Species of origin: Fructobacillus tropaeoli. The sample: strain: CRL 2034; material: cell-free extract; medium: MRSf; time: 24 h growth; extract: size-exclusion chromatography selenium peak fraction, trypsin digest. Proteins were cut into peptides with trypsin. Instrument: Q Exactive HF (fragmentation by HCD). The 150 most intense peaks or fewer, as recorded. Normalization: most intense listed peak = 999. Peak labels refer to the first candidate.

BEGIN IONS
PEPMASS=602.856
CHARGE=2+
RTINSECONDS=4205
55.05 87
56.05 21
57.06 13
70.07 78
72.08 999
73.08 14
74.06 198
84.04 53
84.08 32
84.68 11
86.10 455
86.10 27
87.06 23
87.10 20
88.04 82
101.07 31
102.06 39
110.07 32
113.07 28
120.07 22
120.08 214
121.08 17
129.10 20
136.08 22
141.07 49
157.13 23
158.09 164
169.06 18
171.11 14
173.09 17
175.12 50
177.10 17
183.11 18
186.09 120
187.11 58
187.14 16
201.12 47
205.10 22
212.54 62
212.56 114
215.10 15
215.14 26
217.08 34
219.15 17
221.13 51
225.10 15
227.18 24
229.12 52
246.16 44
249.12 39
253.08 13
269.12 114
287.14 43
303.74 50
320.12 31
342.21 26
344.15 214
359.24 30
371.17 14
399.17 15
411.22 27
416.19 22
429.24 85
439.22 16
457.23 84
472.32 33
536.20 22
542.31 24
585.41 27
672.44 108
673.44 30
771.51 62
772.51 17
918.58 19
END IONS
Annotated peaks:
  175.12 y1 +R
  246.16 y2 +A
  359.24 y3 +L
  472.32 y4 +L
  585.41 y5 +L
  672.44 y6 +S
  771.51 y7 +V
  918.58 y8 +F
  186.09 b2 +NA
  287.14 b3 +T
  169.06 b2-NH3
  269.12 b3-H2O
  416.19 b4-H2O
  87.06 a1
  158.09 a2
  173.09 int(AT)
  183.11 int(SL-H2O)
  187.11 int(VS)
  201.12 int(SL)
  221.13 int(TF-CO)
  227.18 int(LL)
  249.12 int(TF)
  72.08 immonium V
  74.06 immonium T
  86.10 immonium L/I
  120.08 immonium F
  73.08 immonium V M+1
  87.10 immonium L/I M+1
  121.08 immonium F M+1
  673.44 y6 M+1
  772.51 y7 M+1
Sequence: NATFVSLLLAR (99%)
Calculated mass: 1203.6976 Da; Intensity explained: 65%; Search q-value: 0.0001; Precursor neutral mass: 1203.697 Da